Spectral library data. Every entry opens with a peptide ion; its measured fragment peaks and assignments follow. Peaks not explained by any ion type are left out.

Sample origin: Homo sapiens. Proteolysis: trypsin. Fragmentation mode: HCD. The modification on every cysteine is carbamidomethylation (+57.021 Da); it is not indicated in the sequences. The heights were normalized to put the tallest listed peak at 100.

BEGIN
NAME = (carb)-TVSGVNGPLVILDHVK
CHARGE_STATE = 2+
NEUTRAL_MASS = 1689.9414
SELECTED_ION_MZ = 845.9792
idx	m/e	int %	Ion
1	226.118	61	b2-H2O
2	244.129	22	b2
3	313.150	16	b3-H2O
4	331.161	8	b3
5	370.171	88	b4-H2O
6	383.239	20	y3
7	388.181	27	b4
8	487.250	16	b5
9	498.266	21	y4
10	611.349	38	y5
11	715.905	12	y14-NH3++
12	724.434	63	y6
13	773.949	14	y15++
14	823.508	15	y7
15	837.464	7	parent-NH3++
16	1033.641	42	y9
17	1090.667	66	y10
18	1204.704	100	y11
19	1303.782	13	y12
20	1304.775	14	y12 isotope
21	1360.798	19	y13
22	1430.797	13	y14-NH3
23	1447.832	25	y14
END
Confidence: high, 99%